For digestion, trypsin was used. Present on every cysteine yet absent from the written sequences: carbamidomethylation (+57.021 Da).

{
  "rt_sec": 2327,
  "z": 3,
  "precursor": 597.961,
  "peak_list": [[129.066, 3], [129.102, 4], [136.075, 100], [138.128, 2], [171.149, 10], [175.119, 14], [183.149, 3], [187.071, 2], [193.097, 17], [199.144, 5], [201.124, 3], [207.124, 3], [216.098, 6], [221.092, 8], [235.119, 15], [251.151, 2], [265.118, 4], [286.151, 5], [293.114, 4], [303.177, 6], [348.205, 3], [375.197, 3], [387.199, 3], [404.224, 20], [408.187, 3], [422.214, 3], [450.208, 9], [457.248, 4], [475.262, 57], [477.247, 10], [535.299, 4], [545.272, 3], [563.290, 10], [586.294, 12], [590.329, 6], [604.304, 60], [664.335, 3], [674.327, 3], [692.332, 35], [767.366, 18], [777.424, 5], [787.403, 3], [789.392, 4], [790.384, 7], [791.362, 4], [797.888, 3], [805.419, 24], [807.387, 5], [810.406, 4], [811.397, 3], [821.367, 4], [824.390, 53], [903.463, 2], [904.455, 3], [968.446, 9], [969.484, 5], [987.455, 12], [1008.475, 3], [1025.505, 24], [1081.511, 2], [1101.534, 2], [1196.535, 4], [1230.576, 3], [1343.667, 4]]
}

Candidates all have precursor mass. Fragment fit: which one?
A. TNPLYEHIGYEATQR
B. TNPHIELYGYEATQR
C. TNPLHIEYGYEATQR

B - TNPHIELYGYEATQR. For the b and y ions, the match counts are 9 for A, 14 for B and 12 for C.

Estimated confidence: 0.99
Peak assignments: {"136.075": "immonium Y", "604.304": "y5", "475.262": "y4", "824.390": "y7", "692.332": "b6", "805.419": "b7", "1025.505": "b9", "404.224": "y3", "767.366": "y6", "193.097": "int YG-CO", "235.119": "int PH", "175.119": "y1", "586.294": "y5-H2O", "987.455": "y8", "477.247": "int PHIE", "563.290": "b5", "450.208": "b4", "221.092": "int YG", "216.098": "b2", "590.329": "int PHIEL", "303.177": "y2", "286.151": "y2-NH3", "777.424": "a7", "457.248": "y4-H2O", "293.114": "int YE", "265.118": "int YE-CO", "535.299": "a5", "348.205": "int PHI", "787.403": "b7-H2O", "422.214": "a4", "674.327": "b6-H2O", "1008.475": "b9-NH3", "207.124": "int PH-CO", "387.199": "y3-NH3", "251.151": "int HI"}